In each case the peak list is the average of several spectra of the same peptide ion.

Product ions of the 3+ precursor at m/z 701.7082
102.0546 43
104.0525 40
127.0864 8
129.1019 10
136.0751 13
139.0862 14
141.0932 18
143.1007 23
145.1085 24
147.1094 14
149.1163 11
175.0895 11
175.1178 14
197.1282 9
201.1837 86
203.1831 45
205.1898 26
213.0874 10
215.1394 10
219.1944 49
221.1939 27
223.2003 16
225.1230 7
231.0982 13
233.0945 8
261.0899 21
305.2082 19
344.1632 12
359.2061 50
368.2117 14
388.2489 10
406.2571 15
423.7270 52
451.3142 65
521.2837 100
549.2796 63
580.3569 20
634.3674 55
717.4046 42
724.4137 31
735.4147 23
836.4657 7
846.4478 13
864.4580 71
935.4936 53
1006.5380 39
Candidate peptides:
* [+304.2054]-TDITEAAMELGSEK[+304.2054] | 0.99
Modified residues: an iTRAQ 8-plex tag on the N-terminus and an iTRAQ 8-plex tag on K14 | Molecular formula: C75[13C]14H151N21[15N]2O32S | Calculated mass: 2102.1027 Da | Matched intensity: 53% | Organism: Arabidopsis thaliana | Residues the ladder does not order: M8-L10, G11-S12
Peak assignments: 451.3142 (y1); 580.3569 (y2); 724.4137 (y4); 406.2571 (b1); 521.2837 (b2); 634.3674 (b3); 735.4147 (b4); 864.4580 (b5); 935.4936 (b6); 1006.5380 (b7); 717.4046 (b4-H2O); 846.4478 (b5-H2O); 836.4657 (a5); 197.1282 (int IT-H2O); 213.0874 (int TE-H2O); 215.1394 (int IT); 231.0982 (int TE); 233.0945 (int ME-CO); 261.0899 (int ME); 102.0546 (E immonium); 104.0525 (M immonium); 305.2082 (tag ion)

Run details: The biological source of the sample is Arabidopsis thaliana. Fragmentation method: HCD.